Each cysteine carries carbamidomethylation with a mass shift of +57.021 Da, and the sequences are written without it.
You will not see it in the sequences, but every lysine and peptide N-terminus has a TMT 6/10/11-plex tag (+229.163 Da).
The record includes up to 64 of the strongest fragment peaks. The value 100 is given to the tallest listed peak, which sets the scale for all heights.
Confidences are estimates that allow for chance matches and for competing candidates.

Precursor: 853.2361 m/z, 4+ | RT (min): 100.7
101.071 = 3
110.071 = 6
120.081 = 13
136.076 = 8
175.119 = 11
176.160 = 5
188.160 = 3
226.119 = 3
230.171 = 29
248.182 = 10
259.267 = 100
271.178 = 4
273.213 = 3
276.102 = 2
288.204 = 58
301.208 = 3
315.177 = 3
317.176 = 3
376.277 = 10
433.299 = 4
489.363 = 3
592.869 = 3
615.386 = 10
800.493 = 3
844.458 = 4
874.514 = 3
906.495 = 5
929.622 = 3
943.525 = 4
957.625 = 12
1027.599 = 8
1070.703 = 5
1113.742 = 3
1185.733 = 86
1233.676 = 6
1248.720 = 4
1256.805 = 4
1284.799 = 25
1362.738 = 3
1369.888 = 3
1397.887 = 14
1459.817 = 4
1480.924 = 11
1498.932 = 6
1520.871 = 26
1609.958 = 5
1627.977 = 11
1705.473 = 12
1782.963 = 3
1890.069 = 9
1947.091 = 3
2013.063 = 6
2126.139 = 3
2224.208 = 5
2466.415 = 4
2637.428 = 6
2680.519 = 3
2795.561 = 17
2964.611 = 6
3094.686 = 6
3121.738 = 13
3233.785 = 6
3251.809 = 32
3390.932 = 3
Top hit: AGLKELDVITEFDGYKVNDIVDLR - 0.99
Elemental formula: C146[13C]12H256N33[15N]3O46 | Calculated mass: 3408.9113 Da | Bonds covered: 16 of 23 | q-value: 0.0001 | Source protein: Uncharacterized serine protease YyxA (yyxA, P39668) | Taxon: Bacillus subtilis | Residues the ladder does not order: G2-E5, F12-D13, Y15-K16, I20-D22
Labelled peaks:
101.071 = 3 "?"
110.071 = 6 "?"
120.081 = 13 "immonium F"
136.076 = 8 "immonium Y"
175.119 = 11 "y1"
176.160 = 5 "?"
188.160 = 3 "?"
226.119 = 3 "?"
230.171 = 29 "cleaved tag"
248.182 = 10 "?"
259.267 = 100 "?"
271.178 = 4 "y2-NH3"
273.213 = 3 "a1"
276.102 = 2 "?"
288.204 = 58 "y2"
301.208 = 3 "b1"
315.177 = 3 "?"
317.176 = 3 "?"
376.277 = 10 "?"
433.299 = 4 "?"
489.363 = 3 "?"
592.869 = 3 "?"
615.386 = 10 "y5"
800.493 = 3 "?"
844.458 = 4 "y7"
874.514 = 3 "?"
906.495 = 5 "?"
929.622 = 3 "a5"
943.525 = 4 "y8"
957.625 = 12 "b5"
1027.599 = 8 "?"
1070.703 = 5 "b6"
1113.742 = 3 "?"
1185.733 = 86 "b7"
1233.676 = 6 "?"
1248.720 = 4 "?"
1256.805 = 4 "a8"
1284.799 = 25 "b8"
1362.738 = 3 "?"
1369.888 = 3 "a9"
1397.887 = 14 "b9"
1459.817 = 4 "?"
1480.924 = 11 "b10-H2O"
1498.932 = 6 "b10"
1520.871 = 26 "y11"
1609.958 = 5 "b11-H2O"
1627.977 = 11 "b11"
1705.473 = 12 "parent^2+"
1782.963 = 3 "y13"
1890.069 = 9 "b13"
1947.091 = 3 "b14"
2013.063 = 6 "y15"
2126.139 = 3 "y16"
2224.208 = 5 "?"
2466.415 = 4 "?"
2637.428 = 6 "?"
2680.519 = 3 "b18"
2795.561 = 17 "b19"
2964.611 = 6 "?"
3094.686 = 6 "?"
3121.738 = 13 "?"
3233.785 = 6 "?"
3251.809 = 32 "?"
3390.932 = 3 "?"

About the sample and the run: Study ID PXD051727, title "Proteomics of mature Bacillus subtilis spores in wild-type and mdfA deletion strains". Derived from Bacillus subtilis PY79. Sample details: strain: PY79; material: mature spores; extract: high pH reversed-phase peptide fraction; fraction: 5. The digesting enzyme was trypsin. Analysis was carried out on Orbitrap Fusion.